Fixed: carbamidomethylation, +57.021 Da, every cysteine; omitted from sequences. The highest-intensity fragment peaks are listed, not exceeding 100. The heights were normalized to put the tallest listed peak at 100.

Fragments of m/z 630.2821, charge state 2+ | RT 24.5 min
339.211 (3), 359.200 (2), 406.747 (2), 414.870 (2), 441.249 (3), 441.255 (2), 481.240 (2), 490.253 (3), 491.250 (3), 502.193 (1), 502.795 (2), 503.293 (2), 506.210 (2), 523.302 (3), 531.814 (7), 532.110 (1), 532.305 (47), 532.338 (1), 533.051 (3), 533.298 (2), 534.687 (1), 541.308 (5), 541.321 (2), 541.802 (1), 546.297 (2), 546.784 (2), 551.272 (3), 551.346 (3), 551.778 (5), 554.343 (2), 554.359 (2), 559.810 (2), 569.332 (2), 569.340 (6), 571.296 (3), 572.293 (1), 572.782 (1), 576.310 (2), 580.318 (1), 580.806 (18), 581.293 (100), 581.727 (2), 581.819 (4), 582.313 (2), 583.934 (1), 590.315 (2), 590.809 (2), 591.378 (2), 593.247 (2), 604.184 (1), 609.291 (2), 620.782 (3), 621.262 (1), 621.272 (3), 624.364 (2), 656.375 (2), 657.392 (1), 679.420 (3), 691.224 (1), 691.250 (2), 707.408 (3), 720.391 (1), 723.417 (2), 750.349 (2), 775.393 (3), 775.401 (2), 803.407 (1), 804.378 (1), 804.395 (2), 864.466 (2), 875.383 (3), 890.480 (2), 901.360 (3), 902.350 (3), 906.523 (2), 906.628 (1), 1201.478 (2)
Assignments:
359.20 → y3 +PSR
569.34 → y5 +PL
656.38 → y6 +S
406.75 → y7 2+ +R
546.78 → y9 2+ +LS(+79.97)
604.18 → b4
691.22 → b5 +S
901.36 → b7 +PL
441.25 → y8-H3PO4 2+
481.24 → y8-H2O 2+
506.21 → b4-H3PO4
593.25 → b5-H3PO4
581.29 → parent-H3PO4 2+
621.27 → parent-H2O 2+
Best match: S(+79.97)LS(+79.97)RSPLPSR - high, 98%
Modified residues: phosphorylation on S1 and phosphorylation on S3 | Elemental formula: C46H84N16O21P2 | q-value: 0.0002 | Protein match: Cyclin-dependent kinase 12 (CDK12, Q9NYV4) | Protein's organism: Homo sapiens | Neutral mass: 1258.550 Da

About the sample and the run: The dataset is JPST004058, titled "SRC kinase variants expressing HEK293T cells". Origin (species): Homo sapiens. Conditions of this sample: strain: HEK293T; material: cell lysate; extract: TiO2 phosphopeptide enrichment. Proteins were cut into peptides with trypsin.